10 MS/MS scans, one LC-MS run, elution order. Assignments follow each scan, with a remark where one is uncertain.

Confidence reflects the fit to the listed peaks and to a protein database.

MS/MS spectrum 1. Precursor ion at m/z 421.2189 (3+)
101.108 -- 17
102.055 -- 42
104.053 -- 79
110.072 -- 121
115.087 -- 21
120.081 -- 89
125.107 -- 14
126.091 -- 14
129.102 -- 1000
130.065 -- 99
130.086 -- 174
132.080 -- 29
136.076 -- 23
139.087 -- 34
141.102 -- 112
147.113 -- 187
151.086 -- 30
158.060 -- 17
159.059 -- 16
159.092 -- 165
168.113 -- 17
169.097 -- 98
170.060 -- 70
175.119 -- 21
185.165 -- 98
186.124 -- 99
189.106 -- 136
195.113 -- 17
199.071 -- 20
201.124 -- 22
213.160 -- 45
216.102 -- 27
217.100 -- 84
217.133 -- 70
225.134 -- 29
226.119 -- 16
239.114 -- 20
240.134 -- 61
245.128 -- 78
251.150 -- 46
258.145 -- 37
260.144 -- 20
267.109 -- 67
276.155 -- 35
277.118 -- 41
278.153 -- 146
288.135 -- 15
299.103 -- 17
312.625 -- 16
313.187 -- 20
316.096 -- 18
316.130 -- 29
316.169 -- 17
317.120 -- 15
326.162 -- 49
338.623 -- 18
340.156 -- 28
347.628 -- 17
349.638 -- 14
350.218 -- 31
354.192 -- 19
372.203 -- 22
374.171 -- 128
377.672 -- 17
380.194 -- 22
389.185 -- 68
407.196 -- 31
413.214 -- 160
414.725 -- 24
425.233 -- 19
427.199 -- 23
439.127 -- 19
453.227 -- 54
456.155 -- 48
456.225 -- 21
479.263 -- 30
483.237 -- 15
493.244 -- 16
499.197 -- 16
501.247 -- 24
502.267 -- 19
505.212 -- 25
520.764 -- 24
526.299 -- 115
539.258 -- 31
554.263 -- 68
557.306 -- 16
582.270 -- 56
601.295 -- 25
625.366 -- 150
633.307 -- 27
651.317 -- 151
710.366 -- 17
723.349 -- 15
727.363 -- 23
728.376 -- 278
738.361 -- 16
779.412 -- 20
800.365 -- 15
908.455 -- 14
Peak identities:
* 129.102 = y1-H2O
* 147.113 = y1
* 130.086 = y1-NH3
* 159.092 = imm W
* 651.317 = y5
* 278.153 = y2
* 374.171 = internal PFE
* 186.124 = b2
* 169.097 = b2-NH3
* 120.081 = imm F
* 104.053 = imm M
* 389.185 = y3-H2O
* 554.263 = y4
* 326.162 = y5^2+
* 102.055 = imm E
* 407.196 = y3
* 633.307 = y5-H2O
* 505.212 = internal PFEM
* 372.203 = b3
* 260.144 = y2-H2O
* 779.412 = y6
* 502.267 = internal KPFE
* 354.192 = b3-H2O
* 101.108 = imm K
* 168.113 = b2-H2O
* 483.237 = b4
Best candidate: GKWE(-h2o)KPFEMK
Confidence: 0.85
Lower-ranked matches: another sequence or form (0.15)
Mods: dehydration on E4; Species: Bos taurus

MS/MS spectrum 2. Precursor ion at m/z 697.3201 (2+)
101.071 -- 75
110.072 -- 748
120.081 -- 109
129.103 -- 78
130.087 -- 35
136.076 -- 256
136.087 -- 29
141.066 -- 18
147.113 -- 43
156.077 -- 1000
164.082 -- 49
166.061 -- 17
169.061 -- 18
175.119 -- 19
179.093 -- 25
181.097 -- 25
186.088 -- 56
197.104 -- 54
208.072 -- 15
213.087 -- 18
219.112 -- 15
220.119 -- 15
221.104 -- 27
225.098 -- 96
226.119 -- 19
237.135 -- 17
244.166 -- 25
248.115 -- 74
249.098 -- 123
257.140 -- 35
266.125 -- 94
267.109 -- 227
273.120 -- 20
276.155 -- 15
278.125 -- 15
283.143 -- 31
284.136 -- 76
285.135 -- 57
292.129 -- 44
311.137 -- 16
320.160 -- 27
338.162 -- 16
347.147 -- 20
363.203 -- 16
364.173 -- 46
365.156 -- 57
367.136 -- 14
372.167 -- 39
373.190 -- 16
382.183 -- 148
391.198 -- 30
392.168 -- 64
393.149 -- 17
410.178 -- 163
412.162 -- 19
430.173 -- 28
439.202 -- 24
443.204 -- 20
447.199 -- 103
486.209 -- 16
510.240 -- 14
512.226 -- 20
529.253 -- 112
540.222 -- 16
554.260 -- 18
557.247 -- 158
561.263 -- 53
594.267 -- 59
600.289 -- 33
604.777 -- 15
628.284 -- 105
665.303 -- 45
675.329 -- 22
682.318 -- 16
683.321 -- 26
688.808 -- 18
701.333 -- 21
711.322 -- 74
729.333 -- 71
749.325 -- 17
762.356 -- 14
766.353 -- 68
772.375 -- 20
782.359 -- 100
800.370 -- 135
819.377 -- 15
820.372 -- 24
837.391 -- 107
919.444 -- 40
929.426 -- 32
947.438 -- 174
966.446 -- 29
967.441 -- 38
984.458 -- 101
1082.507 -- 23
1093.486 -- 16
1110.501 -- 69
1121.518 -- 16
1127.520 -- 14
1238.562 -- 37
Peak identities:
* 156.077 = y1
* 110.072 = imm H
* 136.076 = imm Y
* 267.109 = y2-NH3
* 947.438 = b9
* 410.178 = b4
* 557.247 = b5
* 382.183 = a4
* 800.370 = b8
* 529.253 = a5
* 120.081 = imm F
* 837.391 = y7
* 628.284 = b6
* 447.199 = y3
* 984.458 = y8
* 782.359 = b8-H2O
* 225.098 = internal SH
* 266.125 = y2-H2O
* 284.136 = y2
* 101.071 = imm Q
* 711.322 = b7-H2O
* 729.333 = b7
* 1110.501 = b10
* 766.353 = y6
* 392.168 = b4-H2O
* 594.267 = y4
* 285.135 = internal HF
* 186.088 = b2
* 197.104 = internal SH-CO
* 561.263 = y9^2+
* 665.303 = y5
* 292.129 = internal YQ
* 919.444 = a9
* 372.167 = internal SHF
* 967.441 = y8-NH3
* 1238.562 = b11
* 257.140 = internal HF-CO
* 600.289 = a6
* 929.426 = b9-H2O
* 283.143 = internal FY-CO
* 391.198 = internal FATA
* 966.446 = y8-H2O
* 430.173 = y3-NH3
* 320.160 = internal FAT
* 1082.507 = a10
* 701.333 = a7
* 443.204 = internal SHFA
* 772.375 = a8
* 273.120 = b3
* 688.808 = precursor-NH3^2+
* 169.061 = b2-NH3
* 393.149 = b4-NH3
* 749.325 = y6-NH3
* 311.137 = internal FY
* 1121.518 = y9
* 540.222 = b5-NH3
* 486.209 = internal NSHF
* 219.112 = internal FA
* 819.377 = y7-H2O
* 604.777 = y10^2+
Best candidate: ANSHFATAFYQH
Confidence: 0.99
Mods: none; Species: Bos taurus; Peptide ends: one end was not made by the enzyme

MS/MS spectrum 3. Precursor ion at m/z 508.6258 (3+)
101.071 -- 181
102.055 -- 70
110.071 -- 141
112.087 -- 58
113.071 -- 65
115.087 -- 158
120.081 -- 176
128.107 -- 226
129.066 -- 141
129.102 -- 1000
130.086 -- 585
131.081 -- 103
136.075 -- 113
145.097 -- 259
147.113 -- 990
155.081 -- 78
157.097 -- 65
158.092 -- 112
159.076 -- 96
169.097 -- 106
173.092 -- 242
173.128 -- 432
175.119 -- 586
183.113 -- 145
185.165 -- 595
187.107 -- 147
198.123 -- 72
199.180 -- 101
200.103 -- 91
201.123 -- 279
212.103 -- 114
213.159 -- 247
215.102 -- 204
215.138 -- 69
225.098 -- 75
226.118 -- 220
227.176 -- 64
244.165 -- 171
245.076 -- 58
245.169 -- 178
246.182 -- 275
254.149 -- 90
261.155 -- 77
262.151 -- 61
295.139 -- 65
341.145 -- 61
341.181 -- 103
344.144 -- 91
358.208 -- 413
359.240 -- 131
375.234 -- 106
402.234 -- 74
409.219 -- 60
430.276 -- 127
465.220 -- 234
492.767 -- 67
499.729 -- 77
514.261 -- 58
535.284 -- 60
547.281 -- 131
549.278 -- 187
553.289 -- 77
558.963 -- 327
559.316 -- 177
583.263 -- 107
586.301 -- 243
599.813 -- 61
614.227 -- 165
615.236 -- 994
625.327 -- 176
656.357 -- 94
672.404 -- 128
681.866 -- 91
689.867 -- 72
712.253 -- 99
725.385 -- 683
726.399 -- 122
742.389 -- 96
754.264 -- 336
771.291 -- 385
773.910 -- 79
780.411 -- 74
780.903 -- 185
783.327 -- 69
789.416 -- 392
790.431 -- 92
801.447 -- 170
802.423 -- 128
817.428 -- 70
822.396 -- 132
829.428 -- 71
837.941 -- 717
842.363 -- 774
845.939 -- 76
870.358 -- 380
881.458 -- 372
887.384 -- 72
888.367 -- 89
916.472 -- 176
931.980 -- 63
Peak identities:
* 129.102 = y1-H2O
* 147.113 = y1
* 185.165 = a2
* 130.086 = y1-NH3
* 358.208 = y3
* 213.159 = b2
* 586.301 = y5
* 131.081 = y2^2+
* 341.181 = y3-NH3
* 742.389 = y7
* 656.357 = y12^2+
* 261.155 = y2
* 492.767 = y9^2+
* 599.813 = y11^2+
Best candidate: VLLVDGK(cam)GVPMPNK
Confidence: 0.70
Lower-ranked matches: another sequence or form (0.30)

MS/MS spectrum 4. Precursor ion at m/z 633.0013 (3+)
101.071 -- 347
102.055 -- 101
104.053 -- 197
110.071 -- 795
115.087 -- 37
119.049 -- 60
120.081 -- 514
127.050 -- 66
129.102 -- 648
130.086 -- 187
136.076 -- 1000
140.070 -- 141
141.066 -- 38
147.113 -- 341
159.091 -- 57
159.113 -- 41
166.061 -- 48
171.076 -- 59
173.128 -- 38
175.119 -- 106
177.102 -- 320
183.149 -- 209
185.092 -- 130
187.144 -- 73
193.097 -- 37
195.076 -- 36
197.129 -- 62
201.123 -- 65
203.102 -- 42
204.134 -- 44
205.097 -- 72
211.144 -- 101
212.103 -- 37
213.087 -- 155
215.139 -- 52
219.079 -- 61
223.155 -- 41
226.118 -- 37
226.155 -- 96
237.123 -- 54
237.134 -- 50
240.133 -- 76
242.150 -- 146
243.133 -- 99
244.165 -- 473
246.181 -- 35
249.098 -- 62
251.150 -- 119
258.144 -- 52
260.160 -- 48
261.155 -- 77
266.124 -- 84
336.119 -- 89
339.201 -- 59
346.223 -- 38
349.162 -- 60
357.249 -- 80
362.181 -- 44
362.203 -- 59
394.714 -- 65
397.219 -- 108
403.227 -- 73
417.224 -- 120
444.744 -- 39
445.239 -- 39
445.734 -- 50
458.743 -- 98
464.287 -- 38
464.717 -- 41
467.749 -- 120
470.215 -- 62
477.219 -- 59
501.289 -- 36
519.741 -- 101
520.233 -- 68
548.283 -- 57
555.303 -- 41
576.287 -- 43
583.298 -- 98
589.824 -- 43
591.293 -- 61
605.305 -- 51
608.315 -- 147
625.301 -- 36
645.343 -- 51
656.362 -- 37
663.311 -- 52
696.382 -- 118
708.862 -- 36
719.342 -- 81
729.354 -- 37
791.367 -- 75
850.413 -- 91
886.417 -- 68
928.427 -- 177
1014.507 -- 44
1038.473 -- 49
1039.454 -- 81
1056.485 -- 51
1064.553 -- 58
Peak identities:
* 110.071 = imm H
* 120.081 = imm F
* 101.071 = imm Q
* 177.102 = a2
* 608.315 = y5
* 242.150 = y2-H2O
* 467.749 = b8^2+
* 417.224 = b7^2+
* 696.382 = b6
* 397.219 = y3
* 243.133 = y2-NH3
* 583.298 = b5
* 458.743 = b8-H2O^2+
* 850.413 = y7
* 719.342 = y6-NH3
* 205.097 = b2
* 470.215 = b4
* 591.293 = y5-NH3
* 349.162 = internal PNH
* 477.219 = internal QPNH
* 1064.553 = y9
* 645.343 = b11^2+
* 260.160 = y2
* 555.303 = a5
* 501.289 = internal HLLH
Best candidate: GFQHLLHTLNQPNHQL
Confidence: 0.99
Mods: none; Species: Bos taurus; Peptide ends: one end was not made by the enzyme

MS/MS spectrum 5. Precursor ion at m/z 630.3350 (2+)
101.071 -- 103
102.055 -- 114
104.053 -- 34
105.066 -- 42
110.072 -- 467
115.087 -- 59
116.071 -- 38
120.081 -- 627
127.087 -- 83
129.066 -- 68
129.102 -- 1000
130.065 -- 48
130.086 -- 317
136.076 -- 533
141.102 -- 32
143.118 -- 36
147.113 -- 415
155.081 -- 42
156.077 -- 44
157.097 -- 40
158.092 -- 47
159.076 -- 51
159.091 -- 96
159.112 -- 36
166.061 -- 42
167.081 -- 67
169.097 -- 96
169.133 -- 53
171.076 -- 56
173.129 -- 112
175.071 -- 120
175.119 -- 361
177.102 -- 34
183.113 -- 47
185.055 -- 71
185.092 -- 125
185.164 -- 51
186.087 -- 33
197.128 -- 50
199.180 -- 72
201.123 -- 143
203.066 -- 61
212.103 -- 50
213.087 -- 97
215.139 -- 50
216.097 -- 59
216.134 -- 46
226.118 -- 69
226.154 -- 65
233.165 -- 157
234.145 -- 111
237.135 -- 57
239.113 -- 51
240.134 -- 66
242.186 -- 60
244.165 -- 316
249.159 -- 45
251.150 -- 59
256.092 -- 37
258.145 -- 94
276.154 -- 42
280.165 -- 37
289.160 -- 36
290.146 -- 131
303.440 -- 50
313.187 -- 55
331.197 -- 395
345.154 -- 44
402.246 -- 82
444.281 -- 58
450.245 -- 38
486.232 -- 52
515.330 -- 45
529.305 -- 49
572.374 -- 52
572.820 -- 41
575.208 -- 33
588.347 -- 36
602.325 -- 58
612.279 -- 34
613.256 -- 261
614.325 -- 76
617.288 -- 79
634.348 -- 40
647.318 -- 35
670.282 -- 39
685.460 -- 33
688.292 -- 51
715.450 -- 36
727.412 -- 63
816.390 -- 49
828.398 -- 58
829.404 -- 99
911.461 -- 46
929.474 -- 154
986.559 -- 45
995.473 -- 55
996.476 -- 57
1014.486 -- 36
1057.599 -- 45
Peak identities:
* 129.102 = y1-H2O
* 120.081 = imm F
* 147.113 = y1
* 331.197 = y3
* 130.086 = y1-NH3
* 929.474 = b9
* 175.071 = a2
* 234.145 = y2
* 185.055 = b2-H2O
* 203.066 = b2
* 444.281 = y4
* 313.187 = y3-H2O
* 572.374 = y5
* 688.292 = b7
* 816.390 = b8
* 529.305 = y10^2+
* 911.461 = b9-H2O
* 216.134 = y2-H2O
* 986.559 = y9
* 1057.599 = y10
* 572.820 = y11^2+
* 670.282 = b7-H2O
* 256.092 = b3-H2O
* 575.208 = b6
* 685.460 = y6
Best candidate: DSAD(-h2o)GFLKIPSK
Confidence: 0.85
Lower-ranked matches: another sequence or form (0.15)
Mods: dehydration on D4; Species: Bos taurus

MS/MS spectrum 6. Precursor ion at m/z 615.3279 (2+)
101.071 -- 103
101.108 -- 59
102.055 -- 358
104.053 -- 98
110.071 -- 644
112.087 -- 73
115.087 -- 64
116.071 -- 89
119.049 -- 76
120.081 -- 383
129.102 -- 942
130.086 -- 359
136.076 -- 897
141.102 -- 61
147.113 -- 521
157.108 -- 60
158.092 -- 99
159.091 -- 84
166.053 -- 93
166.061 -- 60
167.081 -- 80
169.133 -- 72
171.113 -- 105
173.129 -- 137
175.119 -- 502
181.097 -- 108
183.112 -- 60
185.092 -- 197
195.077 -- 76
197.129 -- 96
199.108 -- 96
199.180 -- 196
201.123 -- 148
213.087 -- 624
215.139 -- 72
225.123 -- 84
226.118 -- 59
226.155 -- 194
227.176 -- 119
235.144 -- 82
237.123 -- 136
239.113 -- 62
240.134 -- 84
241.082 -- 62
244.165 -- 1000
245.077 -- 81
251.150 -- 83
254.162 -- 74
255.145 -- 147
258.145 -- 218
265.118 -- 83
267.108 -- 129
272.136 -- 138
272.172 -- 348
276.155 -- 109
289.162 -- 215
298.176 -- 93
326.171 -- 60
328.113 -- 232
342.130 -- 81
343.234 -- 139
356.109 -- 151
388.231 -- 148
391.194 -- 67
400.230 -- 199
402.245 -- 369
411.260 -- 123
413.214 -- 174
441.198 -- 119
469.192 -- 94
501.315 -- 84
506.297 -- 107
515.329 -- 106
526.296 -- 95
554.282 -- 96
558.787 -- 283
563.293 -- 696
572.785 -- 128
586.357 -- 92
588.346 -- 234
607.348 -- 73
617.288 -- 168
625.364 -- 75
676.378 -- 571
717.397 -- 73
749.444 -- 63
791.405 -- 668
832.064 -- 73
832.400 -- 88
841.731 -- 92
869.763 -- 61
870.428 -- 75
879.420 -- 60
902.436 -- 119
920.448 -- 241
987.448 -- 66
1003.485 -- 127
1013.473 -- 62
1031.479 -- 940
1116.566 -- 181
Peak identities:
* 136.076 = imm Y
* 563.293 = y4
* 791.405 = y6
* 676.378 = y5
* 175.119 = y1
* 102.055 = imm E
* 272.172 = y2
* 558.787 = y9^2+
* 920.448 = y7
* 328.113 = internal T(-h2o)ED
* 400.230 = y3
* 199.180 = a2
* 1116.566 = y9
* 255.145 = y2-NH3
* 1003.485 = y8
* 441.198 = internal LT(-h2o)ED
* 902.436 = y7-H2O
* 227.176 = b2
* 101.071 = imm Q
* 158.092 = y1-NH3
* 554.282 = b5
* 254.162 = y2-H2O
* 112.087 = imm R-NH3
* 157.108 = y1-H2O
* 326.171 = internal LT(-h2o)E
Best candidate: LLT(-h2o)EDIYQPR
Confidence: 0.85
Lower-ranked matches: another sequence or form (0.15)
Mods: dehydration on T3; Species: Bos taurus

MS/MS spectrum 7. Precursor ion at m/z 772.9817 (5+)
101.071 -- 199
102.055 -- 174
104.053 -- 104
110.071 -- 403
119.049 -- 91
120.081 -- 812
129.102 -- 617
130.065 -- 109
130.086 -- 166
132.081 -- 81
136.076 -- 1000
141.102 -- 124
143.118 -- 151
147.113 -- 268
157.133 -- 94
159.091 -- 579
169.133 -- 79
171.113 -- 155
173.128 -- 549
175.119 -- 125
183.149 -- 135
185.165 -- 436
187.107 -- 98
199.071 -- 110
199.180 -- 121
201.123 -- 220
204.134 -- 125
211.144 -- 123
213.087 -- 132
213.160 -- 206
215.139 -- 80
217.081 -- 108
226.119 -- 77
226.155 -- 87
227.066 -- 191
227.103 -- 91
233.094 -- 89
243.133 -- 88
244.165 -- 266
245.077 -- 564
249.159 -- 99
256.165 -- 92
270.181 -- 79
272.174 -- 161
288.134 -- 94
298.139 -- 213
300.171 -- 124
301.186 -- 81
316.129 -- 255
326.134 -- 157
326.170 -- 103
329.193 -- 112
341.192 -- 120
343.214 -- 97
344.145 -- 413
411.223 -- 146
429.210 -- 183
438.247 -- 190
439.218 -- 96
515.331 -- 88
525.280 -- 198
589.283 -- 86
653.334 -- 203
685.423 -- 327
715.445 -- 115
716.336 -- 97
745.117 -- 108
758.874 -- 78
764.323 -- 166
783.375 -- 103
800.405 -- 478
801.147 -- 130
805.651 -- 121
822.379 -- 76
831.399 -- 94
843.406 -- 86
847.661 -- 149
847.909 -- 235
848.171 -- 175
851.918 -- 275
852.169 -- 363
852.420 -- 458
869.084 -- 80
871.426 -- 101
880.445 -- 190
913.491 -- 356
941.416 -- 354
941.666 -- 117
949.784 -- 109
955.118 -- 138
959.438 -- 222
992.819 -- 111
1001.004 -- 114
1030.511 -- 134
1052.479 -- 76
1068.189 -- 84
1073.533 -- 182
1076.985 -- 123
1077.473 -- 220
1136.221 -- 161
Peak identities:
* 120.081 = imm F
* 129.102 = y1-H2O
* 159.091 = imm W
* 245.077 = b2
* 800.405 = y7
* 344.145 = b3
* 110.071 = imm H
* 913.491 = y8
* 147.113 = y1
* 653.334 = y6
* 101.071 = imm Q
* 525.280 = y5
* 227.066 = b2-H2O
* 438.247 = y4
* 429.210 = internal IWE
* 1073.533 = y27^3+
* 102.055 = a1
* 130.086 = y1-NH3
* 326.134 = b3-H2O
* 955.118 = y24^3+
* 1030.511 = y26^3+
* 204.134 = y2
* 341.192 = y3
* 992.819 = y25^3+
* 217.081 = a2
* 783.375 = y7-NH3
* 871.426 = y22^3+
* 187.107 = y2-NH3
* 439.218 = b4-H2O
Best candidate: EDVIWELLNHAQEHFGK(cam)DKPDNFQLFQSPHGK
Confidence: 0.10
Lower-ranked matches: EDVIWELLNHAQEHFGKDK(cam)PDNFQLFQSPHGK (0.10); EDVIWELLNH(cam)AQEHFGKDKPDNFQLFQSPHGK (0.05); EDVIWELLNHAQEH(cam)FGKDKPDNFQLFQSPHGK (0.05); another sequence or form (0.70)
The peaks do not settle the modification site.

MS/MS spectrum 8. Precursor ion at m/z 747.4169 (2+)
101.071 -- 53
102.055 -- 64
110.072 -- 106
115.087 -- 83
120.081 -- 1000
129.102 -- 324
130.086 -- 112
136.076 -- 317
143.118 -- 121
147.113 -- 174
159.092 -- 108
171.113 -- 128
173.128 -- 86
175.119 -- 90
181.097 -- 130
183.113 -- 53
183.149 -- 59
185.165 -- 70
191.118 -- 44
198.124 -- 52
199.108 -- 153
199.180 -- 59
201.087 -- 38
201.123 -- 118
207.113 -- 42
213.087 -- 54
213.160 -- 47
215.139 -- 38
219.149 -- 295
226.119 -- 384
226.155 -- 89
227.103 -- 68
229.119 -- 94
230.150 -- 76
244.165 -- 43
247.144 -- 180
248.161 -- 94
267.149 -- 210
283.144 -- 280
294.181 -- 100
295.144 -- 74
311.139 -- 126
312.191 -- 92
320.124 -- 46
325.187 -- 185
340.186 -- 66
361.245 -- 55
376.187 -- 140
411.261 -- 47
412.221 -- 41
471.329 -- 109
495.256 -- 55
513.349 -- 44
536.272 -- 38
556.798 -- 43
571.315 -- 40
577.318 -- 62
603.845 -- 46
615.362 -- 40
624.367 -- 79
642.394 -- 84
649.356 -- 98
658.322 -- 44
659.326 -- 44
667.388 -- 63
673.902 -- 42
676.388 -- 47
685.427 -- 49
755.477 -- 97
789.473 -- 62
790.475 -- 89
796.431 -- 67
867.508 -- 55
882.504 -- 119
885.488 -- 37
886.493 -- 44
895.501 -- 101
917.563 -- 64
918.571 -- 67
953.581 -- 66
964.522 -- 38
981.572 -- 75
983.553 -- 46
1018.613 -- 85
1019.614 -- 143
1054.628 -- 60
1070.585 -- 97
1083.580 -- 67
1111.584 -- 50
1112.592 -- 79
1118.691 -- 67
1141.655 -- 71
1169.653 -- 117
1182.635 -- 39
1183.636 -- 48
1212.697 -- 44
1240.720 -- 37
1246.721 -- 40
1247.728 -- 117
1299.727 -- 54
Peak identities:
* 325.187 = b3
* 882.504 = y8
* 1169.653 = y11
* 649.356 = y12^2+
* 1070.585 = y10
* 175.119 = y1
* 101.071 = imm Q
* 983.553 = y9
* 571.315 = y5
Best candidate: VPQVSTPTLVE(-h2o)VSR
Confidence: 0.20
Lower-ranked matches: VPQVSTPTLVEVS(-h2o)R (0.15); another sequence or form (0.65)
The peaks do not settle the modification site.

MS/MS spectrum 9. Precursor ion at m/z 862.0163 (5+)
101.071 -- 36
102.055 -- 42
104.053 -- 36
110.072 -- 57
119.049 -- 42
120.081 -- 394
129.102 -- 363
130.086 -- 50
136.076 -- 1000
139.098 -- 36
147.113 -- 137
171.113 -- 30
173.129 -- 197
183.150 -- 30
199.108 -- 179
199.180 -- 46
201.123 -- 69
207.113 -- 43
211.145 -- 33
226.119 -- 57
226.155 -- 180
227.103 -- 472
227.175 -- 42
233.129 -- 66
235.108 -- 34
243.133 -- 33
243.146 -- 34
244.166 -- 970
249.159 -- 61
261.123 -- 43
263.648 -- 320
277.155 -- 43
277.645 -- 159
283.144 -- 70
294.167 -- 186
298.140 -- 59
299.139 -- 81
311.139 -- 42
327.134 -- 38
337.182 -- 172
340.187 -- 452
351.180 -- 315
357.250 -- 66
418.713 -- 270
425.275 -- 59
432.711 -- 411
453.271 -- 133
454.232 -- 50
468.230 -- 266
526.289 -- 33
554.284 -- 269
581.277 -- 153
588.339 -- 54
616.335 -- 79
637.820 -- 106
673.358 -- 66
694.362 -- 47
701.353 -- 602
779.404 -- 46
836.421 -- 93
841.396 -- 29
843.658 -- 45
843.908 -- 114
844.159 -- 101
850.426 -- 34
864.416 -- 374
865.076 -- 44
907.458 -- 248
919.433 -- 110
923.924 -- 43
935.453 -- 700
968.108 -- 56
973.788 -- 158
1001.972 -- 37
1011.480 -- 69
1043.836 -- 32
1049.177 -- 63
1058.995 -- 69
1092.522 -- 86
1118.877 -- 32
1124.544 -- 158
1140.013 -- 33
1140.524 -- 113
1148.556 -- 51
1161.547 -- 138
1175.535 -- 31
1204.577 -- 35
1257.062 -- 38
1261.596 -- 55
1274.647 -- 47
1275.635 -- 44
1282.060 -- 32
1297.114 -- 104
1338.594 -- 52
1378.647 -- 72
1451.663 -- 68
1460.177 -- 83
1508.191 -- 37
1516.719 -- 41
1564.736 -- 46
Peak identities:
* 136.076 = imm Y
* 129.102 = y1-H2O
* 973.788 = y27^3+
* 581.277 = b11^2+
* 1161.547 = b11
* 147.113 = y1
* 919.433 = y26^3+
* 637.820 = b12^2+
* 1092.522 = b10
* 1460.177 = y27^2+
* 1378.647 = y26^2+
* 1011.480 = y28^3+
* 1451.663 = y27-NH3^2+
* 1049.177 = y29^3+
* 298.140 = internal AEP
* 110.072 = imm H
* 130.086 = y1-NH3
* 694.362 = b13^2+
* 1274.647 = b12
* 1564.736 = y29-NH3^2+
* 102.055 = imm E
* 1516.719 = y28^2+
* 1508.191 = y28-NH3^2+
* 104.053 = imm M
Best candidate: MGYLKRNGDGS(-h2o)LLYSVVNTAEPDADEEETHPVDLSSLSSK
Confidence: 0.20
Lower-ranked matches: MGYLKRNGD(-h2o)GSLLYSVVNTAEPDADEEETHPVDLSSLSSK (0.05); another sequence or form (0.75)
The peaks do not settle the modification site.

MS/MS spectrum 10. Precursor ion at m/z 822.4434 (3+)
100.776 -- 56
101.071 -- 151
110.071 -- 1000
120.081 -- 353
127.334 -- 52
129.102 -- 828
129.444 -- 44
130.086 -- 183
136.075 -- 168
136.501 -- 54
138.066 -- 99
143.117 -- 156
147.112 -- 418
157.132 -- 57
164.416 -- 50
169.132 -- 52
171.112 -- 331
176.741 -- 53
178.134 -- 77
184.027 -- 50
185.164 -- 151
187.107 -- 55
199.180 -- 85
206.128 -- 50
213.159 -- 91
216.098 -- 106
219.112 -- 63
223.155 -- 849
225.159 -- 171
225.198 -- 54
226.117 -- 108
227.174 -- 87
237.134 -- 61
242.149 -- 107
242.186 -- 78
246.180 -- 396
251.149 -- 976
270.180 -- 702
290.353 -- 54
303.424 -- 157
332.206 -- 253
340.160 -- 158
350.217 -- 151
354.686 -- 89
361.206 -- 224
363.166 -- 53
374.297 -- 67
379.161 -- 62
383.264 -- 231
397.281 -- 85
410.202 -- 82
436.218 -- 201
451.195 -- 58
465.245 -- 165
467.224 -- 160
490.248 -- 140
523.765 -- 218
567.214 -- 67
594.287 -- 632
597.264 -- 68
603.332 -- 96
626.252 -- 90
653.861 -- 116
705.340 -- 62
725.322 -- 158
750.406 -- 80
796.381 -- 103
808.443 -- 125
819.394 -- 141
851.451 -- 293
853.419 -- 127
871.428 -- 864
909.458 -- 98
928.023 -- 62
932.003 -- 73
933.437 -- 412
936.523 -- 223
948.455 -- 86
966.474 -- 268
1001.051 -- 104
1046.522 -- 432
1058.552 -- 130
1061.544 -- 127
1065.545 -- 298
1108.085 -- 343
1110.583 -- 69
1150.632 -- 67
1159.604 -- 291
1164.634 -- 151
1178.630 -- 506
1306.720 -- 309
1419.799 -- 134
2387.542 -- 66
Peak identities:
* 110.071 = imm H
* 129.102 = y1-H2O
* 1046.522 = b20^2+
* 147.112 = y1
* 246.180 = y2
* 1159.604 = b11
* 130.086 = y1-NH3
* 101.071 = imm Q
* 819.394 = b7
* 653.861 = y12^2+
* 410.202 = b7^2+
Best candidate: KAE(-h2o)EEHLGILGPQLHADVGDKVK
Confidence: 0.10
Lower-ranked matches: KAEE(-h2o)EHLGILGPQLHADVGDKVK (0.10); KAEEE(-h2o)HLGILGPQLHADVGDKVK (0.10); another sequence or form (0.70)
The peaks do not settle the modification site.

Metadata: The study's record names Homo sapiens and Mycobacterium tuberculosis H37Rv. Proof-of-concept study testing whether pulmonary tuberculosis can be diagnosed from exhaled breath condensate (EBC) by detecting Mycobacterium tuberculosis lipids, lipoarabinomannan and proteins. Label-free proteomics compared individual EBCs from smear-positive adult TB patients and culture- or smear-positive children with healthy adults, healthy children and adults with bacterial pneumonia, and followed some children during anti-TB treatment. Protease for the digest: trypsin. Instrument for these spectra: Q Exactive HF-X.